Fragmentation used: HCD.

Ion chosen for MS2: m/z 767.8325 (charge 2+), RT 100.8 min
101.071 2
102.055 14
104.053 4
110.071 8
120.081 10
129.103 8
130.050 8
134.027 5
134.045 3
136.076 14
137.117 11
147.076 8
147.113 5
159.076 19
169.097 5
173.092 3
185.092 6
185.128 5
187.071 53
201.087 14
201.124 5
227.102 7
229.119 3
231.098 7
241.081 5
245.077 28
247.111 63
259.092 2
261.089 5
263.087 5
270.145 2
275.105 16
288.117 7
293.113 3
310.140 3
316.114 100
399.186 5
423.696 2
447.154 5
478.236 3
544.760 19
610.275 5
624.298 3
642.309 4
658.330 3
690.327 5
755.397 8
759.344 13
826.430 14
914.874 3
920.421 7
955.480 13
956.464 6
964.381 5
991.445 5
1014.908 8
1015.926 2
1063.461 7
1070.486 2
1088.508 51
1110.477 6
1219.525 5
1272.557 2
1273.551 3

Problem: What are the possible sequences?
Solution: DAEMPATEKDLAED
Confidence in the match: 99%

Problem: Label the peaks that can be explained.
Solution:
134.045 → y(1)
263.087 → y(2)
690.327 → y(6)
920.421 → y(8)
1088.508 → y(10)
544.760 → y(10) 2+
610.275 → y(11) 2+
187.071 → b(2)
316.114 → b(3)
447.154 → b(4)
245.077 → y(2)-H2O
159.076 → a(2)
288.117 → a(3)
169.097 → int PA
173.092 → int AT
185.128 → int LA
201.087 → int AE
201.124 → int DL-CO
229.119 → int DL
231.098 → int TE
261.089 → int EM
270.145 → int PAT
399.186 → int PATE
642.309 → int PATEKD
102.055 → imm. E
104.053 → imm. M

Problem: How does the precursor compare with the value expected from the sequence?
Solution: Theoretical m/z 767.8325; mass error 0.0 ppm.

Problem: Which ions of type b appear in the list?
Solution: b2, b3 and b4.

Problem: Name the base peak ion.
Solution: The signal at m/z 316.114 corresponds to b(3), namely the first 3 residues (DAE), charge 1+.